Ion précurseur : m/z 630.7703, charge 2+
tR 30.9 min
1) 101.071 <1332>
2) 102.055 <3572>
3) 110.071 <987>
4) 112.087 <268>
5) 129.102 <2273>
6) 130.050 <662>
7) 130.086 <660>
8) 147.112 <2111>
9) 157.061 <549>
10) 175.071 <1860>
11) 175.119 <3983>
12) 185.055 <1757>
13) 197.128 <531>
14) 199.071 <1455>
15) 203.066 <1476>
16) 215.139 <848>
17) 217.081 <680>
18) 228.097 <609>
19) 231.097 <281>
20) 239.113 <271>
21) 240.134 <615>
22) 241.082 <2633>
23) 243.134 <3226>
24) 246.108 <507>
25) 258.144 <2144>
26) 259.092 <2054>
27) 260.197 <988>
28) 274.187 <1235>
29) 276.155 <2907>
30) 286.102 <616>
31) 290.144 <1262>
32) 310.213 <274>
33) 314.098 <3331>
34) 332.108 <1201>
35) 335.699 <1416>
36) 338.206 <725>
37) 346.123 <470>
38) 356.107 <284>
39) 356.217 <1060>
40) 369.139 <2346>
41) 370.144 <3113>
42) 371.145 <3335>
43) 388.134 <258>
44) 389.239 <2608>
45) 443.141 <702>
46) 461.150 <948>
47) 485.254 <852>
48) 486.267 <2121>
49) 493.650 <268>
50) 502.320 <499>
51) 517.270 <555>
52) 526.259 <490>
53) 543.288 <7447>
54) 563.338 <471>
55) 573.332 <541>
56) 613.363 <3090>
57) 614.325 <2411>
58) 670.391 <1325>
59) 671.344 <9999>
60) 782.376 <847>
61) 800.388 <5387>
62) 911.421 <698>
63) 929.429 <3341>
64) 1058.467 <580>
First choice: DSEEEGAGPVDR
Certainty: very high, 99%
Other candidates: none
Calculated mass: 1259.5266 Da; Precursor error: -0.4 ppm; Intensity explained: 58%; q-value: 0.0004; Neutral mass: 1259.526 Da
Labelled peaks:
1) 101.071 <1332> <?>
2) 102.055 <3572> <immonium E>
3) 110.071 <987> <?>
4) 112.087 <268> <immonium R-NH3>
5) 129.102 <2273> <?>
6) 130.050 <662> <?>
7) 130.086 <660> <?>
8) 147.112 <2111> <?>
9) 157.061 <549> <?>
10) 175.071 <1860> <a2>
11) 175.119 <3983> <y1>
12) 185.055 <1757> <b2-H2O>
13) 197.128 <531> <internal PV>
14) 199.071 <1455> <internal SE-H2O>
15) 203.066 <1476> <b2>
16) 215.139 <848> <?>
17) 217.081 <680> <internal SE>
18) 228.097 <609> <?>
19) 231.097 <281> <internal EE-CO>
20) 239.113 <271> <?>
21) 240.134 <615> <?>
22) 241.082 <2633> <internal EE-H2O>
23) 243.134 <3226> <?>
24) 246.108 <507> <?>
25) 258.144 <2144> <?>
26) 259.092 <2054> <internal EE>
27) 260.197 <988> <?>
28) 274.187 <1235> <?>
29) 276.155 <2907> <?>
30) 286.102 <616> <?>
31) 290.144 <1262> <y2>
32) 310.213 <274> <?>
33) 314.098 <3331> <b3-H2O>
34) 332.108 <1201> <b3>
35) 335.699 <1416> <?>
36) 338.206 <725> <?>
37) 346.123 <470> <internal SEE>
38) 356.107 <284> <?>
39) 356.217 <1060> <?>
40) 369.139 <2346> <?>
41) 370.144 <3113> <?>
42) 371.145 <3335> <?>
43) 388.134 <258> <internal EEE>
44) 389.239 <2608> <?>
45) 443.141 <702> <b4-H2O>
46) 461.150 <948> <b4>
47) 485.254 <852> <?>
48) 486.267 <2121> <y4>
49) 493.650 <268> <?>
50) 502.320 <499> <?>
51) 517.270 <555> <?>
52) 526.259 <490> <y5-NH3>
53) 543.288 <7447> <y5>
54) 563.338 <471> <?>
55) 573.332 <541> <?>
56) 613.363 <3090> <?>
57) 614.325 <2411> <y6>
58) 670.391 <1325> <?>
59) 671.344 <9999> <y7>
60) 782.376 <847> <y8-H2O>
61) 800.388 <5387> <y8>
62) 911.421 <698> <y9-H2O>
63) 929.429 <3341> <y9>
64) 1058.467 <580> <y10>

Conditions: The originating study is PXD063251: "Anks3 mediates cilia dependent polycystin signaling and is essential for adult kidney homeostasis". Sample origin: Mus musculus. Recorded for this sample: strain: Pkd1 flox/flox; Pax8rtTA; TetOCre; material: primary kidney cell culture; extract: anti-Anks3 immunoprecipitate, 75 kDa gel band. The sample was digested using trypsin. Instrument of acquisition: Q Exactive Plus.